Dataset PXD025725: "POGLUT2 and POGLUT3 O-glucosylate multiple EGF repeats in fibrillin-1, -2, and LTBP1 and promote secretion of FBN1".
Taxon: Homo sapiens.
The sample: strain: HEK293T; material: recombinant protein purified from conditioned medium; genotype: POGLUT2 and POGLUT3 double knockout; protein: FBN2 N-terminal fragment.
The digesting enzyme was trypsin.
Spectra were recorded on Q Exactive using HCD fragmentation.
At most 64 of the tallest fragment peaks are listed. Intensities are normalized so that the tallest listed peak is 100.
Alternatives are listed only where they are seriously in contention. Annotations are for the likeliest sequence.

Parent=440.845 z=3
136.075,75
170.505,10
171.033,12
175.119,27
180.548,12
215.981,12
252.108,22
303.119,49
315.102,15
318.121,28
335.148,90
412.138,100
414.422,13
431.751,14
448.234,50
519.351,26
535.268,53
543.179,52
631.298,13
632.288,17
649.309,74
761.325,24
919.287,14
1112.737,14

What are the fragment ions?
175.119 y1+, 252.108 b2+, 318.121 y2-NH3+, 335.148 y2+, 412.138 b3+, 448.234 y3+, 535.268 y4+, 543.179 b4+, 631.298 y5-H2O+, 632.288 y5-NH3+, 649.309 y5+, 761.325 y6-NH3+

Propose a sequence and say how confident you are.
HNC(cam)MENSIC(cam)R (99%)

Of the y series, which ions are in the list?
y1, y2, y3, y4 and y5.

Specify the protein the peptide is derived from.
Protein kinase C-binding protein NELL2 (NELL2, Q99435), residues 405 to 414.

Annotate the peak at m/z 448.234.
m/z 448.234 is assigned as y3+, that is, the last 3 residues (ICR), charge 1+.